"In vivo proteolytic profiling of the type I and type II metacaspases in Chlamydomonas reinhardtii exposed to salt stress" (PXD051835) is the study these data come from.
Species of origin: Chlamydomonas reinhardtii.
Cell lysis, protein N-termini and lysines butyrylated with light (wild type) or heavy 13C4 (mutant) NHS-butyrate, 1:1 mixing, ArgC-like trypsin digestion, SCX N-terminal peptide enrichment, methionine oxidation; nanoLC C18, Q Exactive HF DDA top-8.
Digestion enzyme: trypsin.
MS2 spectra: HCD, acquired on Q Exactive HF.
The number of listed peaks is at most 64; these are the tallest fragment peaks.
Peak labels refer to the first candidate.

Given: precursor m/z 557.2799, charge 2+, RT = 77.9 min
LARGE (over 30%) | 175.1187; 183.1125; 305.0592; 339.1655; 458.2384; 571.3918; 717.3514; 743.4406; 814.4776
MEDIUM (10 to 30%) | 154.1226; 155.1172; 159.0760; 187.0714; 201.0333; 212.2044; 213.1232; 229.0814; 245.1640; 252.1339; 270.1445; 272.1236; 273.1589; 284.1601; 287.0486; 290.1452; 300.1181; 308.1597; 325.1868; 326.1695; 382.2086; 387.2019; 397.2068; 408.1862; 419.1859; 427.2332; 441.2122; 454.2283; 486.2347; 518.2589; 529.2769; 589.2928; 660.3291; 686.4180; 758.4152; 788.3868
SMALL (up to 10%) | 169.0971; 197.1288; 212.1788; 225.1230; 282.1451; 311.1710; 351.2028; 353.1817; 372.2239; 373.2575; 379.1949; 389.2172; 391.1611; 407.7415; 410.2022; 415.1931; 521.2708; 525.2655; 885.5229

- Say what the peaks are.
  y1: 175.1187
y2: 290.1452
y3: 419.1859
y4: 518.2589
y5: 589.2928
y6: 660.3291
y7: 717.3514
y8: 788.3868
b2: 225.1230
b3: 326.1695
b4: 397.2068
b5: 454.2283
b6: 525.2655
b3-H2O: 308.1597
b4-H2O: 379.1949
a2: 197.1288

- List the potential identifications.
    [Gln->pyro-Glu]-QLTAGAAVEDR, probability 0.99

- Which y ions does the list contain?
  y1, y2, y3, y4, y5, y6, y7 and y8.

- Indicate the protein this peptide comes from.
  Acetyl-coenzyme A synthetase (CHLRE_07g353450v5, A8JFR9), residues 10 to 20.

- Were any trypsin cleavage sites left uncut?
  Missed sites: 0.